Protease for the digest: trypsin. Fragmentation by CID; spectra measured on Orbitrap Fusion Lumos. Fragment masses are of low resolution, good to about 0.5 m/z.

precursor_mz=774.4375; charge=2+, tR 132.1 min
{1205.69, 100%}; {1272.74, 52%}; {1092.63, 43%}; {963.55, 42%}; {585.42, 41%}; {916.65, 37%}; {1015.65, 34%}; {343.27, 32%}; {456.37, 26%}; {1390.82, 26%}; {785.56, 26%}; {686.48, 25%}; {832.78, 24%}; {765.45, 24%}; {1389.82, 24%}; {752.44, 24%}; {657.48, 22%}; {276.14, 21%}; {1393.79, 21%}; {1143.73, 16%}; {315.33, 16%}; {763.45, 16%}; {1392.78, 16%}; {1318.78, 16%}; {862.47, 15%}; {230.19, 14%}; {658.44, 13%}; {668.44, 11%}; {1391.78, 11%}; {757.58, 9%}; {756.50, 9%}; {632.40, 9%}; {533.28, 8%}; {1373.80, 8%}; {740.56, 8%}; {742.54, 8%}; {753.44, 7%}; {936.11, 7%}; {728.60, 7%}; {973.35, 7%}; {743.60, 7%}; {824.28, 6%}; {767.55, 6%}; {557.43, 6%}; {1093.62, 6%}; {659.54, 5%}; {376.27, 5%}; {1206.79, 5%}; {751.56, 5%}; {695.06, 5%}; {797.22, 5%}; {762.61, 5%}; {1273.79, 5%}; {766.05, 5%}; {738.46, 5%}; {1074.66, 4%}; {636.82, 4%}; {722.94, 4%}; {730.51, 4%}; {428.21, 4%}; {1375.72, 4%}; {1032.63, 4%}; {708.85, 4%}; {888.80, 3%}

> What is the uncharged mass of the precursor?
From (m/z − 1.00728) × 2 we get 1546.860 Da.

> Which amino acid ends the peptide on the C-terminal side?
Arginine, i.e. R.

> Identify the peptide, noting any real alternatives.
[+229.1629]-ILETVMVQETR, 99%

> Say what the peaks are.
276.14 is y2 | 315.33 is a1 | 343.27 is b1 | 456.37 is b2 | 533.28 is y4 | 557.43 is a3 | 585.42 is b3 | 632.40 is y5 | 668.44 is b4-H2O | 686.48 is b4 | 757.58 is a5 | 763.45 is y6 | 765.45 is p-H2O²⁺ | 767.55 is b5-H2O | 785.56 is b5 | 862.47 is y7 | 916.65 is b6 | 963.55 is y8 | 1015.65 is b7 | 1074.66 is y9-H2O | 1092.63 is y9 | 1093.62 is y9 13C | 1143.73 is b8 | 1205.69 is y10 | 1206.79 is y10 13C | 1272.74 is b9 | 1273.79 is b9 13C | 1373.80 is b10

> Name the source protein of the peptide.
Retinoblastoma-like protein 1 (RBL1, P28749), residues 471 to 481.

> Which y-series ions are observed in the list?
y2, y4, y5, y6, y7, y8, y9 and y10.

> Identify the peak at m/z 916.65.
Peak m/z 916.65 -> b6: the first 6 residues (ILETVM), charge 1+.

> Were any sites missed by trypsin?
It has none.